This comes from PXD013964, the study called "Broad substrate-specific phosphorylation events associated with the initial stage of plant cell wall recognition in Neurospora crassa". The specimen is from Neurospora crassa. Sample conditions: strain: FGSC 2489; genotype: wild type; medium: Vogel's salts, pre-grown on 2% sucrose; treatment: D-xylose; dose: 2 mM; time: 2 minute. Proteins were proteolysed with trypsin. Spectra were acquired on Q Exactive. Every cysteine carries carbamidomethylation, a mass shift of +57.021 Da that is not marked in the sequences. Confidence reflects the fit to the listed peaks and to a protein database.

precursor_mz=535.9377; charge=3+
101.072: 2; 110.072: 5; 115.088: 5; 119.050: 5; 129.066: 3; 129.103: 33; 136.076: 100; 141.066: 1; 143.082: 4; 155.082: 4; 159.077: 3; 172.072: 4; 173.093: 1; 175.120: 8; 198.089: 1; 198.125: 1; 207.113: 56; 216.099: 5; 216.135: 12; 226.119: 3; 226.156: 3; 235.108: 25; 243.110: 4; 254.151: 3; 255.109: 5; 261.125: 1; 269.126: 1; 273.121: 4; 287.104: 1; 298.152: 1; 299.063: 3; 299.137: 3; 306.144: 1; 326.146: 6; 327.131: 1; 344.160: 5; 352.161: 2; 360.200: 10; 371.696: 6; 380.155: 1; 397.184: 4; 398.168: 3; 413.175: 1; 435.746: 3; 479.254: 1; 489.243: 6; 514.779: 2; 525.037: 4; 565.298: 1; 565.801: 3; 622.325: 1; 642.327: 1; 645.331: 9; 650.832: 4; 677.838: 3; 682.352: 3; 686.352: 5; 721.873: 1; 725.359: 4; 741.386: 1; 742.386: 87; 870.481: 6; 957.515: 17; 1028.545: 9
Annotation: 175.120 y1 +R, 360.200 y3 +GQ, 489.243 y4 +E, 645.331 y6 +GV, 742.386 y7 +P, 371.696 y7++, 870.481 y8 +K, 435.746 y8++, 957.515 y9 +S, 479.254 y9++, 1028.545 y10 +A, 514.779 y10++, 565.298 y11++ +T, 622.325 y12++ +N, 650.832 y13++ +G, 686.352 y14++ +A, 721.873 y15++ +A, 235.108 b2 +YA, 306.144 b3 +A, 725.359 y7-NH3, 642.327 y13-NH3++, 677.838 y14-NH3++, 207.113 a2, 115.088 int(AA-CO), 129.066 int(AG), 141.066 int(AS-H2O), 143.082 int(AA), 155.082 int(PG), 159.077 int(AS), 172.072 int(GN), 173.093 int(TA), 198.089 int(NT-H2O), 198.125 int(SK-H2O), 216.099 int(NT), 216.135 int(SK), 226.156 int(KP), 243.110 int(AGN), 254.151 int(PGV), 255.109 int(GNT-H2O), 273.121 int(GNT), 344.160 int(AGNT), 101.072 imm. Q, 136.076 imm. Y
Call: YAAGNTASKPGVEGQR
Estimated probability: 0.99
Theoretical neutral mass: 1604.7907 Da
Error: +0.4 ppm
Bonds covered: 13 of 15
Protein: Multiprotein-bridging factor 1 (mbf-1, Q871W6)
Residues: 49-64
Precursor neutral mass: 1604.791 Da
Order not shown by the fragments: G11-V12, G14-Q15